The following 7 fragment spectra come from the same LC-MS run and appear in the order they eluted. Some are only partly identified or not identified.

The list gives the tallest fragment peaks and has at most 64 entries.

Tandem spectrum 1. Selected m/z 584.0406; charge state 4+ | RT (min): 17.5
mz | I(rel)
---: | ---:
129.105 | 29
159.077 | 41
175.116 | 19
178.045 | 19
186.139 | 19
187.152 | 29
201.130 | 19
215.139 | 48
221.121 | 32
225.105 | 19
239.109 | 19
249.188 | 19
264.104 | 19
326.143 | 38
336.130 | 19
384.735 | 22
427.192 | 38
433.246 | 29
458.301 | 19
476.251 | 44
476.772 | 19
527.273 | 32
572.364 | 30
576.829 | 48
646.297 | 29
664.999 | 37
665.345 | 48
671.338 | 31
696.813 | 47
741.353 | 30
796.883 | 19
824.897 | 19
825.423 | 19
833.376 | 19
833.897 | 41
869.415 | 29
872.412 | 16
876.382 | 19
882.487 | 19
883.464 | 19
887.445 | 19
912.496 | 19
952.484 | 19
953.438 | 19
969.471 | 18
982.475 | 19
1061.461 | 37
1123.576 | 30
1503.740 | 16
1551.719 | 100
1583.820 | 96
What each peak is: -
ID: no confident match

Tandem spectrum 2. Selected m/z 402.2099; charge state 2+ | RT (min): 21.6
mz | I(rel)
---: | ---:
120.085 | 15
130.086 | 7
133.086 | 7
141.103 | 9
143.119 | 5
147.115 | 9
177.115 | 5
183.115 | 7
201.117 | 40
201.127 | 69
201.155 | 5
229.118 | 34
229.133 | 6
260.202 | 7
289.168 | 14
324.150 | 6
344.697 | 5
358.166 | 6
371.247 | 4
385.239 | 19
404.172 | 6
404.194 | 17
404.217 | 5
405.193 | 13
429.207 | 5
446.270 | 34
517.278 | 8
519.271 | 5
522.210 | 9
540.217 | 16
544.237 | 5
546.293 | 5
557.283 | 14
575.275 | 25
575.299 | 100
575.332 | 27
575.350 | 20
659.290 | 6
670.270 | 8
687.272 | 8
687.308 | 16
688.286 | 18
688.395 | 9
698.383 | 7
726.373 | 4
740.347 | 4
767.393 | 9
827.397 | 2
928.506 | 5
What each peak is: 147.115 y1 +K, 260.202 y2 +L, 446.270 y4 +DA, 575.299 y5 +E, 688.395 y6 +L, 344.697 y6(2+), 229.118 b2 +DL, 358.166 b3 +E, 544.237 b5 +DA, 130.086 y1-NH3, 557.283 y5-H2O, 201.127 a2
ID: DLEDALK
Chance of being right: 45%

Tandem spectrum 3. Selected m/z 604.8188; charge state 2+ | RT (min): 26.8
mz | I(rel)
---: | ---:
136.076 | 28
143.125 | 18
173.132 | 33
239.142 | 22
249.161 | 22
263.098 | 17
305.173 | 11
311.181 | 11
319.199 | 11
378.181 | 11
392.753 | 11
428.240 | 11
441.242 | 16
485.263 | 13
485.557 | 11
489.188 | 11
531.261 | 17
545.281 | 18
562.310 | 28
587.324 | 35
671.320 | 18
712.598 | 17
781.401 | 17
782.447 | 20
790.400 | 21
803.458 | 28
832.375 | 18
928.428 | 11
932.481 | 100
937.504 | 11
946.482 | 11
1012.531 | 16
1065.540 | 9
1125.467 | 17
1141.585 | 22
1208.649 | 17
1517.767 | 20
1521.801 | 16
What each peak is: 378.181 y3 +C(cam)AK, 562.310 y5 +LA, 803.458 y7 +QI, 932.481 y8 +E, 545.281 y5-NH3, 249.161 a2, 136.076 imm Y
ID: YLEQILAC(cam)AK
Chance of being right: 65%

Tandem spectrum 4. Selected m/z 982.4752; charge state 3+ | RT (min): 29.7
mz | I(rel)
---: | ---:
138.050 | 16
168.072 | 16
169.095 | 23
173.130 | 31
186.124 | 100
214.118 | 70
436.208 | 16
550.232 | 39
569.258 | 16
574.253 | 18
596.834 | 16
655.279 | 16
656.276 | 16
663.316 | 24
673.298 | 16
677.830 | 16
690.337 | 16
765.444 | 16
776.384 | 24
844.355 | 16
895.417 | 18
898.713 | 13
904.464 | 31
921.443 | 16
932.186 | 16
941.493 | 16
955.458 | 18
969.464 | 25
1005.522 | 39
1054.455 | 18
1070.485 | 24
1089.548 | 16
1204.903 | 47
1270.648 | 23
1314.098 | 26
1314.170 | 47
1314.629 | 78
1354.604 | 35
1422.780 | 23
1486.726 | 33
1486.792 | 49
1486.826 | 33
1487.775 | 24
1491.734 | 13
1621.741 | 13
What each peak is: -
ID: no confident match

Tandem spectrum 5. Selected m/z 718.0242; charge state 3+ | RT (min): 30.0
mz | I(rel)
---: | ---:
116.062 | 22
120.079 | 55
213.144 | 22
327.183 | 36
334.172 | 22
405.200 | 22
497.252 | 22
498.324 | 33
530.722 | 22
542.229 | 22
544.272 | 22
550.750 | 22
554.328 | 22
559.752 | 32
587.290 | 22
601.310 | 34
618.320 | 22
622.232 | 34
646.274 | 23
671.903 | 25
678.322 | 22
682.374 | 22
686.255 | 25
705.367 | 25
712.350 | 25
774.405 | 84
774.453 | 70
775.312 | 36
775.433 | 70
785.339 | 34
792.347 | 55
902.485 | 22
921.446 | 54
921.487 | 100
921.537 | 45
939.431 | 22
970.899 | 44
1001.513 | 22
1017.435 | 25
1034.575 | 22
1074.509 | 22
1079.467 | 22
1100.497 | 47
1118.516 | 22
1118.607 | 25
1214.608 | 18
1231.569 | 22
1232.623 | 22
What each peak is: 774.405 y7, 921.487 y8 +F, 1034.575 y9 +I, 334.172 b3 +IGY, 792.347 b8, 1118.516 b11 +PQT, 1118.607 y10-NH3, 646.274 b7-NH3, 775.312 b8-NH3, 1100.497 b11-H2O, 712.350 prec-NH3(3+), 120.079 imm F
ID: IGYAGNSEPQTIFPSC(cam)IAVK
Chance of being right: 90%
Matched intensity: 33%

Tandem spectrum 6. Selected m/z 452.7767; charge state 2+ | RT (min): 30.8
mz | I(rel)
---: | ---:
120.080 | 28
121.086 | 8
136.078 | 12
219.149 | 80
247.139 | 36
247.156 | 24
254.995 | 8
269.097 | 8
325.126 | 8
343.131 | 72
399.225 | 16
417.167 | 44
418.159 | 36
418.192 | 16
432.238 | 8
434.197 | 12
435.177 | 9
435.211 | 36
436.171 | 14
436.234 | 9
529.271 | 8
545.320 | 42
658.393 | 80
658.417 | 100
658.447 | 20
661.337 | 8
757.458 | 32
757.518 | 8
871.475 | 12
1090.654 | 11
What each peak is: 432.238 y4, 545.320 y5 +L, 658.417 y6 +L, 219.149 a2, 399.225 internal LLDG, 120.080 imm F
ID: FVLLDGLK
Chance of being right: 70%

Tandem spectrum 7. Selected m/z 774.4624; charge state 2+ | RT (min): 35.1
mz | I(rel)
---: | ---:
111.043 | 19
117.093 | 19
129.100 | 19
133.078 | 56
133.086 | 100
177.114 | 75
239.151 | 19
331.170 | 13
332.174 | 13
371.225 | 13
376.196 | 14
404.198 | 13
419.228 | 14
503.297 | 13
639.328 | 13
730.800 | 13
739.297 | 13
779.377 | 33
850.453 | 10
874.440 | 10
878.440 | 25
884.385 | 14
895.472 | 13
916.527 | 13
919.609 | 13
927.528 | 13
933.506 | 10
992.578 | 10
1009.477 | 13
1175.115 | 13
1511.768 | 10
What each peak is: -
ID: unidentified

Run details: Origin (species): Opisthorchis viverrini. Recorded for this sample: material: extracellular vesicles pelleting at 15,000 g (microvesicles); extract: EV cargo (luminal) proteins. Digestion was done with trypsin. Instrument of acquisition: TripleTOF 6600.